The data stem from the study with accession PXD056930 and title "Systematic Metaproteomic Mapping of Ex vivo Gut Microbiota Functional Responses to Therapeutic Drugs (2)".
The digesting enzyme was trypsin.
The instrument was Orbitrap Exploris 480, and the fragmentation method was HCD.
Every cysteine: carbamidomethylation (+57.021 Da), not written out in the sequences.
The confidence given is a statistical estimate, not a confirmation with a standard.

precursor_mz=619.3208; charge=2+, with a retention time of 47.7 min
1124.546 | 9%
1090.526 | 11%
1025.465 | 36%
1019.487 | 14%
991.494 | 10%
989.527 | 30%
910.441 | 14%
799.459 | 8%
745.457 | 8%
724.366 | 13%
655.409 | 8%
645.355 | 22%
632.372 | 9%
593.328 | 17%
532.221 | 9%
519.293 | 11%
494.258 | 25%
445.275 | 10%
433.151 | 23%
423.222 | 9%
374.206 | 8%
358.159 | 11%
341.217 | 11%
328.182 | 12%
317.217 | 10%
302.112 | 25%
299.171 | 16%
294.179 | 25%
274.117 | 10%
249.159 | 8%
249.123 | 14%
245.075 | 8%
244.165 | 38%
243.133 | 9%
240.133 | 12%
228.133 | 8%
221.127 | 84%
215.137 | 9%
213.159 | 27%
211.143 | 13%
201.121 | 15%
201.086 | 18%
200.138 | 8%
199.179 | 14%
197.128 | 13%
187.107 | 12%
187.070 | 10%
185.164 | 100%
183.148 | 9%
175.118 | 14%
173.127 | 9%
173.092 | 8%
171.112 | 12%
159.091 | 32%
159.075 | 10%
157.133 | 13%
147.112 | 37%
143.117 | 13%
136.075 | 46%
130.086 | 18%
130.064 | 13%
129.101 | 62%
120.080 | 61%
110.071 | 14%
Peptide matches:
1. IVDWMVAEFK (99%)
PTMs: none; Precursor error: +4.7 ppm; Bond coverage: 9 of 9; Measured neutral mass: 1236.627 Da; Order not fixed by the main ion series: none
Ion assignments:
- 185.164: a2
- 129.101: y1-H2O
- 120.080: immonium F
- 147.112: y1
- 1025.465: y8
- 159.091: immonium W
- 213.159: b2
- 494.258: y4
- 294.179: y2
- 433.151: int(DWM)
- 130.086: y1-NH3
- 593.328: y5
- 910.441: y7
- 724.366: y6
- 328.182: b3
- 532.221: int(VDWM)
- 1124.546: y9
- 423.222: y3